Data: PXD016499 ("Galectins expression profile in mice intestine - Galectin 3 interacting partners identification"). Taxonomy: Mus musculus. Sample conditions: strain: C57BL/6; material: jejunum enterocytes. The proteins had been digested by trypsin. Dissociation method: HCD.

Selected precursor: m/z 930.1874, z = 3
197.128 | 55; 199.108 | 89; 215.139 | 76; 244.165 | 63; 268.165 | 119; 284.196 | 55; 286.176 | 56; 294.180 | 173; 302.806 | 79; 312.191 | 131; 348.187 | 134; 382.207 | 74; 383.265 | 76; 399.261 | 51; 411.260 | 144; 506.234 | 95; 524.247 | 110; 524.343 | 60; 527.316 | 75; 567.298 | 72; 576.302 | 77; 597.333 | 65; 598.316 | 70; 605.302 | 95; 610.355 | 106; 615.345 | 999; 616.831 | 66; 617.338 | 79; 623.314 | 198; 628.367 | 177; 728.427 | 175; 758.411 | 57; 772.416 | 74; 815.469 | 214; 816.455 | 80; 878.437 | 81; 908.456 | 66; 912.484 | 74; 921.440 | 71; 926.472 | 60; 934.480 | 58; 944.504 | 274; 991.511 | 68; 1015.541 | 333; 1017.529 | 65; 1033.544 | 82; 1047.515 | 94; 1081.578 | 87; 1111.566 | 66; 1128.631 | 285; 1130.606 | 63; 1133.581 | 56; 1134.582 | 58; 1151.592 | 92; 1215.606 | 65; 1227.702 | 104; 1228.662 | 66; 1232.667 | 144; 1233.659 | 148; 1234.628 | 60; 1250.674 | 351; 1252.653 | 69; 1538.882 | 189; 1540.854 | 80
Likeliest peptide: LTALQTPPNNTVPTLVLAESLPGLNSK (0.99)
Molecular formula: C124H210N32O40; Precursor error: +0.8 ppm; Intensity explained: 72%; Backbone bonds with an ion: 15 of 26; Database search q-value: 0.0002; Protein match: 4-hydroxyphenylpyruvate dioxygenase-like protein (Hpdl, Q8K248); Neutral mass: 2787.540 Da; Residues whose order the peaks leave open: L1-T2, P7-T11, P13-L15, P22-L24, N25-K27
Peak identities:
b2-H2O	197.128
internal TP	199.108
b2	215.139
b3-H2O	268.165
internal VLA	284.196
b3	286.176
internal PTL-H2O	294.180
internal PTL	312.191
y3	348.187
internal PGLN	382.207
b4	399.261
internal VPTL	411.260
internal PPNNT	524.247
internal PTLVL	524.343
b5	527.316
y6-H2O	597.333
y6-NH3	598.316
b6-H2O	610.355
y6	615.345
internal PPNNTV	623.314
b6	628.367
y7	728.427
y8	815.469
y9	944.504
y10	1015.541
b10-NH3	1033.544
y11	1128.631
b11-H2O	1133.581
b11-NH3	1134.582
b11	1151.592
y12	1227.702
b12-H2O	1232.667
b12-NH3	1233.659
b12	1250.674
y15	1538.882